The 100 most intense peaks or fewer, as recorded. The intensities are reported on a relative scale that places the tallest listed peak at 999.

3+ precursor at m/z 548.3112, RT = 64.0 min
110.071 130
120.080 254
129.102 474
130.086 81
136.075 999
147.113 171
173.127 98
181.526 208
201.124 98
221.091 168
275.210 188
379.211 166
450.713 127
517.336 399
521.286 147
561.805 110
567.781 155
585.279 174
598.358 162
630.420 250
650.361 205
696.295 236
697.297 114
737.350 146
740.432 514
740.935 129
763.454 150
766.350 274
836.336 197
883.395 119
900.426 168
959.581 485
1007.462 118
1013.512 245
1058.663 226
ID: YGINHVTDLIEIKK, probability 99%
PTMs: none
Formula: C75H123N19O22
Calculated monoisotopic mass: 1641.9090 Da
Intensity explained: 67%
Bonds covered: 10 of 13
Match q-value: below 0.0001
From protein: 60S ribosomal protein L7a (RPL7A, A0A125YW75)
Taxon: Toxoplasma gondii
Precursor neutral mass: 1641.912 Da
Order taken from the database: I3-N4, T7-D8, E11-I12
What each peak is:
m/z 110.07: imm(H)
m/z 129.10: y1-H2O
m/z 130.09: y1-NH3
m/z 136.08: imm(Y)
m/z 147.11: y1
m/z 201.12: internal VT
m/z 221.09: b2
m/z 275.21: y2
m/z 450.71: b8^2
m/z 517.34: y4
m/z 585.28: b5
m/z 598.36: y10^2
m/z 630.42: y5
m/z 740.43: y13^2
m/z 740.94: y13^2 iso1
m/z 883.40: b8-NH3
m/z 900.43: b8
m/z 959.58: y8
m/z 1013.51: b9
m/z 1058.66: y9

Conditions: Source organism: Toxoplasma gondii ME49. The sample: strain: ME49; extract: in-gel tryptic digest. Enzyme: trypsin. The instrument was Orbitrap Eclipse.